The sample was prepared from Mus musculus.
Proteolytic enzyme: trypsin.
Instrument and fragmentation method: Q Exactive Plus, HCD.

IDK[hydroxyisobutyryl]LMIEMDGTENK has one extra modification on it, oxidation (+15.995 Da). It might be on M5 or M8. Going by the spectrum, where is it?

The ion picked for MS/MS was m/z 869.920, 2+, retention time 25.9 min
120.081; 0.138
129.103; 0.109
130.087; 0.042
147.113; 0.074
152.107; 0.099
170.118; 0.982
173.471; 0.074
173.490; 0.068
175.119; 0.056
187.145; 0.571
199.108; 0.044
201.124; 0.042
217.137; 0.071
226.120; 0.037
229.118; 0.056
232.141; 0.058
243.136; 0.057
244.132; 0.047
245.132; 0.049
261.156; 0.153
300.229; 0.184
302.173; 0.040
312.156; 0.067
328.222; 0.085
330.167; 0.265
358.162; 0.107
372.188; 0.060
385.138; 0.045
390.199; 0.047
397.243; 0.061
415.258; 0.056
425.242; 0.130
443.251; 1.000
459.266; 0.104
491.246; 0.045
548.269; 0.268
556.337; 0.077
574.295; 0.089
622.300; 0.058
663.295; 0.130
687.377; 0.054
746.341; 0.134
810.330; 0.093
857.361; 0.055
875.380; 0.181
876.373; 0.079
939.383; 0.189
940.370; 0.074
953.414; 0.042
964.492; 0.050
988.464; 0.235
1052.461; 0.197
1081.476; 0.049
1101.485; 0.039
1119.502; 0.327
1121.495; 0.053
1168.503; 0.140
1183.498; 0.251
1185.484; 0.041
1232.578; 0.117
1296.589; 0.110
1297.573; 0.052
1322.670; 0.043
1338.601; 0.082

M8 is the modified position, so the peptide reads IDK[hydroxyisobutyryl]LMIEM[Oxidation]DGTENK. Placement on M8 fits y7+ at 810.330, y8+ at 939.383 and y9+ at 1052.461; placement on M5 does not.

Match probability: 0.90
Peaks accounted for:
147.113 → y1+
261.156 → y2+
390.199 → y3+
491.246 → y4+
548.269 → y5+
663.295 → y6+
810.330 → y7+
939.383 → y8+
1052.461 → y9+
1183.498 → y10+
1296.589 → y11+
229.118 → b2+
443.251 → b3+
556.337 → b4+
687.377 → b5+
129.103 → y1-H2O+
130.087 → y1-NH3+
244.132 → y2-NH3+
372.188 → y3-H2O+
875.380 → y8-CH4SO+
988.464 → y9-CH4SO+
1119.502 → y10-CH4SO+
1232.578 → y11-CH4SO+
425.242 → b3-H2O+
201.124 → a2+
415.258 → a3+
459.266 → internal-K[hydroxyisobutyryl]LM
574.295 → internal-DK[hydroxyisobutyryl]LM